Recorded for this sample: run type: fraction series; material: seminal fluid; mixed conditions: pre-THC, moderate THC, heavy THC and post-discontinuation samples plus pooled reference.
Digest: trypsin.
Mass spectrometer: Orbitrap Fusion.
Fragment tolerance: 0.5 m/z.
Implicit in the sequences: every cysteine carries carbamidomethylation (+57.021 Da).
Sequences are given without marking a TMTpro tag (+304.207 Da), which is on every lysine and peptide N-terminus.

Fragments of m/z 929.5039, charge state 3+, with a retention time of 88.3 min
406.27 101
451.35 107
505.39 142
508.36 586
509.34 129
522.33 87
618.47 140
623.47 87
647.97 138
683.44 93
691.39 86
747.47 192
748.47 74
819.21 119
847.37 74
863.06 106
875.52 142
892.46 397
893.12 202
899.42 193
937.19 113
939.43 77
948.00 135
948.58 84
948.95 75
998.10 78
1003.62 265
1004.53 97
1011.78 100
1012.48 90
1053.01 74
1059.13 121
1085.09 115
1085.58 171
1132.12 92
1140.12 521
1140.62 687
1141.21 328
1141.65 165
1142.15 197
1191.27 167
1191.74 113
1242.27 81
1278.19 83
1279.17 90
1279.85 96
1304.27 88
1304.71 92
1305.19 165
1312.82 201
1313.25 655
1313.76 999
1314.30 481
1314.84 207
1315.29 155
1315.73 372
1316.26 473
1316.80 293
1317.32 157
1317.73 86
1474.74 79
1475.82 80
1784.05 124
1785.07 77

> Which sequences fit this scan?
  TVIEQQPVLCEVFCRDGK (99%)

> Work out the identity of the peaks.
b1 = 406.27, y1 = 451.35, b2 = 505.39, y2 = 508.36, y2 M+1 = 509.34, b3 = 618.47, y3 = 623.47, b9-18^2 = 647.97, b4 = 747.47, b4 M+1 = 748.47, b5 = 875.52, y12^2 = 892.46, y5 = 939.43, b6 = 1003.62, y14-18^2 = 1011.78, y15^2 = 1085.09, b16^2 = 1140.12, y17^2 = 1191.27, b9 = 1312.82, y9 = 1474.74, y9 M+1 = 1475.82, y12 = 1784.05, y12 M+1 = 1785.07